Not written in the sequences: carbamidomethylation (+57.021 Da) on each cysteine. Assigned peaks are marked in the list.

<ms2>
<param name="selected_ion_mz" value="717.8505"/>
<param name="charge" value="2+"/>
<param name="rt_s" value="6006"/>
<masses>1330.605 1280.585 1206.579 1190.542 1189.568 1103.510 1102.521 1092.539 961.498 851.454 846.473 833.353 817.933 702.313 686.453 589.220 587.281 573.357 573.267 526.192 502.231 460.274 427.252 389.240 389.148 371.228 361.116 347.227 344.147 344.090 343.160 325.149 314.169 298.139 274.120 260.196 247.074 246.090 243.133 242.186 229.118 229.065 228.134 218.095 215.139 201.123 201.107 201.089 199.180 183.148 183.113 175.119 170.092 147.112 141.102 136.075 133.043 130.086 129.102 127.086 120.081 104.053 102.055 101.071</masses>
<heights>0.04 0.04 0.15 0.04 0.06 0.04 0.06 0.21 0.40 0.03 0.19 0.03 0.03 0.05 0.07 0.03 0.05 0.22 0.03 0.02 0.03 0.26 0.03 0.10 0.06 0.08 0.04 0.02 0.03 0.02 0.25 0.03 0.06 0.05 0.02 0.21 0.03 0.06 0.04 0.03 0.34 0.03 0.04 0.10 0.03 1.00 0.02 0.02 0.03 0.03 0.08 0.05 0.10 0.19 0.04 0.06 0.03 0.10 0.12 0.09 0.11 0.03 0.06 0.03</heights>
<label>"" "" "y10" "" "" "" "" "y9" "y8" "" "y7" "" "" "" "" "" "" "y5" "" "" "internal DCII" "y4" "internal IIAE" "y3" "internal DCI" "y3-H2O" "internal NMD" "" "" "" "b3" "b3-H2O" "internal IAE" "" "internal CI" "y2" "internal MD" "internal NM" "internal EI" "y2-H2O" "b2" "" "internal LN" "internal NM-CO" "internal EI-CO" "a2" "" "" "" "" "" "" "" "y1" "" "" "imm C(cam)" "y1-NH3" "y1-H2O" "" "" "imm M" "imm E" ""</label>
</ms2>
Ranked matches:
  DLNMDCIIAEIK [99%]
Chemical formula: C60H103N15O21S2; Calculated monoisotopic mass: 1433.6894 Da; Share of listed intensity explained: 76%; Bonds covered: 9 of 11; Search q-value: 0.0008; Residues whose order the peaks leave open: D1-L2, C6-I7

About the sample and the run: The material is from Homo sapiens. Protein digestion was performed with trypsin. Measured on Q Exactive (HCD).